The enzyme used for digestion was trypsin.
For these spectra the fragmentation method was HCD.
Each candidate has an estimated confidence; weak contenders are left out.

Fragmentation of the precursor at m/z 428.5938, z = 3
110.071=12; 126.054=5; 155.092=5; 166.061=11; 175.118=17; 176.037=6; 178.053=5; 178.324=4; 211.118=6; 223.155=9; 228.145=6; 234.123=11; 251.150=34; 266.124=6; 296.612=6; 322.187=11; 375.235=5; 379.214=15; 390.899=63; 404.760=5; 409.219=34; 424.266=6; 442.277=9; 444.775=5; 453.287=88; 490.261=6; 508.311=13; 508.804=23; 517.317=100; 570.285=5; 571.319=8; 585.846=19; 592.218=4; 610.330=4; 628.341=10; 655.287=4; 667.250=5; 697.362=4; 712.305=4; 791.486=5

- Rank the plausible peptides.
  LHQPPVRLPAR (prob. 99%)

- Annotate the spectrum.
  110.071 -> H immonium, 175.118 -> y1, 223.155 -> a2, 228.145 -> y2-H2O, 251.150 -> b2, 266.124 -> internal HQ, 390.899 -> y10 3+, 404.760 -> y7 2+, 444.775 -> y8-NH3 2+, 453.287 -> y8 2+, 508.804 -> y9-NH3 2+, 517.317 -> y9 2+, 585.846 -> y10 2+, 791.486 -> y7-NH3